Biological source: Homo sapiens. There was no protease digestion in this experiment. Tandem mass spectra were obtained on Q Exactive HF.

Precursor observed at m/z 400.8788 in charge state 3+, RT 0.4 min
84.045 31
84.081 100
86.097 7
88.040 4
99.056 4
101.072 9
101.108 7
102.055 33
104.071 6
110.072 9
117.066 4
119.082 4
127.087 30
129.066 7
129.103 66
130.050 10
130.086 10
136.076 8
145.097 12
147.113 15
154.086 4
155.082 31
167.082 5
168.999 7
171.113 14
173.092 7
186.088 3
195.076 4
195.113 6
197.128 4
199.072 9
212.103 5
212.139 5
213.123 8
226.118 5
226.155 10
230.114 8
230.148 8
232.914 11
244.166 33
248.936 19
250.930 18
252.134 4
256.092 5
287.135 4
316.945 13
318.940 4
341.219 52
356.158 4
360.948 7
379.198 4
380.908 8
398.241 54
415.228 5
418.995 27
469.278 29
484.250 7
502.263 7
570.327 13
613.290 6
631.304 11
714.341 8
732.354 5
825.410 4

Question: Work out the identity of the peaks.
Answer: [(84.081, "K-NH3 immonium"), (129.103, "y1-H2O"), (398.241, "y4"), (341.219, "y3"), (102.055, "E immonium"), (244.166, "y2"), (84.045, "E-H2O immonium"), (469.278, "y5"), (147.113, "y1"), (171.113, "y3²⁺"), (570.327, "y6"), (631.304, "b6"), (130.086, "y1-NH3"), (226.155, "y2-H2O"), (101.072, "Q immonium"), (230.114, "int(TAG)"), (213.123, "b2-NH3"), (714.341, "b7-H2O"), (230.148, "b2"), (101.108, "a1"), (502.263, "b5"), (484.250, "b5-H2O"), (613.290, "b6-H2O"), (212.103, "int(TAG-H2O)"), (415.228, "b4"), (212.139, "b2-H2O"), (732.354, "b7"), (226.118, "int(AGP)"), (287.135, "int(TQG)"), (825.410, "y9-H2O"), (252.134, "int(GPP)")]

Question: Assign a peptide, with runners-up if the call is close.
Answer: KTQGSETAGPPK - 0.99

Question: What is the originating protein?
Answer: Surfeit locus protein 6 (SURF6, O75683), residues 34 to 45.

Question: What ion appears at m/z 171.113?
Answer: m/z 171.113 is labelled y3²⁺, which refers to the last 3 residues (PPK), charge 2+.